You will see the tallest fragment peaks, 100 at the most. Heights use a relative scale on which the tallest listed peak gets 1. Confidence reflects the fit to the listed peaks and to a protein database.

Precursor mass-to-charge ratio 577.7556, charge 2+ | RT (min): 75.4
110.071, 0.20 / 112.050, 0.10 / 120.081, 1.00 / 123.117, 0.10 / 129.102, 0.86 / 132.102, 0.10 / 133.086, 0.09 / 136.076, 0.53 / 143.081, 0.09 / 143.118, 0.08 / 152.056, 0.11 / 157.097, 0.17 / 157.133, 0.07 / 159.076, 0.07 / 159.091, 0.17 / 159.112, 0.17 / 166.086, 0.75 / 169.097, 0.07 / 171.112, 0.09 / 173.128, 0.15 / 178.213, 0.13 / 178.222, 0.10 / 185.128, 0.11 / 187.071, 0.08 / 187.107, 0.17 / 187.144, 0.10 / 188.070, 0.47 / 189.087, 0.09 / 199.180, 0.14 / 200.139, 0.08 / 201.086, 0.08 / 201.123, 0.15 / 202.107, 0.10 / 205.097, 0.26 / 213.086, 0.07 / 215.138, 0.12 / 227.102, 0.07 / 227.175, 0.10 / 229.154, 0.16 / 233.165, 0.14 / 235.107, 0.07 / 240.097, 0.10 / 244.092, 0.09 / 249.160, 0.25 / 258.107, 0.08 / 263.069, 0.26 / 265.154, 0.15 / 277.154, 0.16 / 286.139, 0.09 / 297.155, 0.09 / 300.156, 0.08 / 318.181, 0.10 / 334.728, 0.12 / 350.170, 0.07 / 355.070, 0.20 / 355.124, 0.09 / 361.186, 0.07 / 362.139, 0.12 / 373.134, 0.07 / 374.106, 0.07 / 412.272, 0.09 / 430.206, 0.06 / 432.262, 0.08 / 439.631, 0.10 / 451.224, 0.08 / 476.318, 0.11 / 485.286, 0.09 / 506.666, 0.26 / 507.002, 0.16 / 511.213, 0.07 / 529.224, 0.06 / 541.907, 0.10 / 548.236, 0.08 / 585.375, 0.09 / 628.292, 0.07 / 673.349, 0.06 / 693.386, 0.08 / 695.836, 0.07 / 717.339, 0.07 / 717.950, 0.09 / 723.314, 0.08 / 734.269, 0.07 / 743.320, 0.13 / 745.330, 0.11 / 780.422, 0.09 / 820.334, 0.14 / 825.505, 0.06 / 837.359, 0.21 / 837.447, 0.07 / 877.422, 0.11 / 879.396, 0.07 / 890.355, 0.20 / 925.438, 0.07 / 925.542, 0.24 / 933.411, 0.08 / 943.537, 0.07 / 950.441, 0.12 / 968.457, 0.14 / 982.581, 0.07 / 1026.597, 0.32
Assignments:
* 166.086 = y1
* 265.154 = y2
* 157.097 = b2
* 286.139 = b3
* 529.224 = b5
* 628.292 = b6
* 743.320 = b7
* 890.355 = b8
* 511.213 = b5-H2O
* 129.102 = a2
* 355.124 = internal EQD-H2O
* 362.139 = internal VDM[+15.9949]
* 373.134 = internal EQD
* 120.081 = immonium F
Peptide candidates:
#1 GVEQDVDM[+15.9949]VF, 99%
Formula: C49H75N11O19S
Error: +0.4 ppm
Explained intensity: 27%
Organism: Homo sapiens
Residues whose order the peaks leave open: G1-V2, Q4-D5

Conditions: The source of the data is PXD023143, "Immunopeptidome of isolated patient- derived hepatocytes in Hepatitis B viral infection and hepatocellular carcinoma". The sample comes from Homo sapiens. Sample details: extract: HLA-I bound peptides (immunoprecipitation). Prep note: protease digestion skipped. Mass spectrometer: Orbitrap Fusion Lumos. Fragmentation method: HCD.